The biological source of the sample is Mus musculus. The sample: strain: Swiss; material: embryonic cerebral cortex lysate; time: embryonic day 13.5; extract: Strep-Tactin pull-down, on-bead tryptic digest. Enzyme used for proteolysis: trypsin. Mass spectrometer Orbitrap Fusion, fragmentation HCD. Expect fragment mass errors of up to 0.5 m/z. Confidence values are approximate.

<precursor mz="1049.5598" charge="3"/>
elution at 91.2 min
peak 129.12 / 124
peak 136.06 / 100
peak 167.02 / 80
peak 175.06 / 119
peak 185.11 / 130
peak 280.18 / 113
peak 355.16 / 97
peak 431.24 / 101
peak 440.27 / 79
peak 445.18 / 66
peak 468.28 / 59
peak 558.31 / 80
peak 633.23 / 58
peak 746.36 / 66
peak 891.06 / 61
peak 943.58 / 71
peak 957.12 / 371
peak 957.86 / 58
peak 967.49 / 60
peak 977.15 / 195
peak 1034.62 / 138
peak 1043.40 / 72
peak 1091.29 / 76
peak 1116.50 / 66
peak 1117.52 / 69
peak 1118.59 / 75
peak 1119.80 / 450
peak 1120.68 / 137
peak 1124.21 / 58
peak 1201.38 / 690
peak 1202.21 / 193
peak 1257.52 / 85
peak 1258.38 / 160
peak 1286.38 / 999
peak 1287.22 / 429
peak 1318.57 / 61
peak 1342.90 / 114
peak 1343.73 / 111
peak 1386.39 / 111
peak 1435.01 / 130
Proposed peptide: YDPSIGIYGLDFYVVLGRPGFSIADKKR (90%)
Calculated monoisotopic mass: 3145.6601 Da
Intensity explained: 62%
From protein: Large ribosomal subunit protein uL5 (Rpl11, Q9CXW4)
Observed mass: 3145.658 Da
Fragment annotation:
y23^2+ 1286.38
y21^2+ 1201.38
y20^2+ 1119.80
y26^3+ 957.12
y17^2+ 977.15
y18^2+ 1034.62
y26^2+ 1435.01
y1 175.06
y24^2+ 1342.90
y25^2+ 1386.39
y3 431.24
immonium Y 136.06
b5-H2O 558.31
y19^2+ 1091.29
y10 1118.59
b7 746.36
b4-H2O 445.18
b6 633.23